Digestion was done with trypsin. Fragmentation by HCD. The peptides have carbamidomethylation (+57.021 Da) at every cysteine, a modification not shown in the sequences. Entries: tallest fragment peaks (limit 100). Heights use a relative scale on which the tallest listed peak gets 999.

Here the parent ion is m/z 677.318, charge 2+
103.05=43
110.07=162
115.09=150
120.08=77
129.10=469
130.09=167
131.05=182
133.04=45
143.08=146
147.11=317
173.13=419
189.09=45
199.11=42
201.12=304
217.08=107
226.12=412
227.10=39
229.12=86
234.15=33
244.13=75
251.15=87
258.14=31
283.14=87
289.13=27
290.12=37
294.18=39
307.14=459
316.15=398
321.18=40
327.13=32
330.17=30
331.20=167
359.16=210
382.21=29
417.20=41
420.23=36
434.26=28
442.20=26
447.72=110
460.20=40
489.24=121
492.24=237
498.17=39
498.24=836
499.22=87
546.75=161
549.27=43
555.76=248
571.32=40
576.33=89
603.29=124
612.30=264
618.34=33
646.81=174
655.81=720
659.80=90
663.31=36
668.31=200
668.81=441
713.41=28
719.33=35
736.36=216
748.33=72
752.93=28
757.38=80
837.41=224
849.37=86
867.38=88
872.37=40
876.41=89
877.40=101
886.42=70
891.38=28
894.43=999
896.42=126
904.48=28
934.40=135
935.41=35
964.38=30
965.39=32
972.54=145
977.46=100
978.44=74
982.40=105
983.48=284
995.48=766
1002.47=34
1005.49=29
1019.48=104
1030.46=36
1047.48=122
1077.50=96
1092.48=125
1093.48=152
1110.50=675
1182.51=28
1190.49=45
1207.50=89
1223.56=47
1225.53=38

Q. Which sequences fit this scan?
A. [Carbamyl]-SLDTGTCRICK [0.99]

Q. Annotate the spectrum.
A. 894.43 is y_7, 498.24 is y_8 2+, 995.48 is y_8, 1110.50 is y_9, 129.10 is y_1-H2O, 307.14 is y_2, 668.81 is p-NH3 2+, 226.12 is b_2-H2O, 147.11 is y_1, 201.12 is LD-CO internal, 612.30 is y_10 2+, 555.76 is y_9 2+, 837.41 is y_6, 736.36 is y_5, 359.16 is b_3, 668.31 is p-H2O 2+, 131.05 is b_1, 130.09 is y_1-NH3, 546.75 is y_9-H2O 2+, 1093.48 is y_9-NH3, 934.40 is b_8, 603.29 is y_10-H2O 2+, 1047.48 is b_9, 489.24 is y_8-H2O 2+, 447.72 is y_7 2+, 217.08 is DT internal, 877.40 is y_7-NH3, 977.46 is y_8-H2O, 576.33 is y_4, 876.41 is y_7-H2O, 229.12 is LD internal, 244.13 is b_2, 978.44 is y_8-NH3, 189.09 is DT-CO internal, 133.04 is C(cam) immonium, 1190.49 is b_10-NH3, 103.05 is a_1, 460.20 is b_4, 290.12 is y_2-NH3, 420.23 is y_3, 1030.46 is b_9-NH3, 719.33 is y_5-NH3, 330.17 is LDT internal, 289.13 is y_2-H2O, 442.20 is b_4-H2O

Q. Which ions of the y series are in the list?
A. y1, y2, y3, y4, y5, y6, y7, y8, y9 and y10.

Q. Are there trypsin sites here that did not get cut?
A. 1, after R8.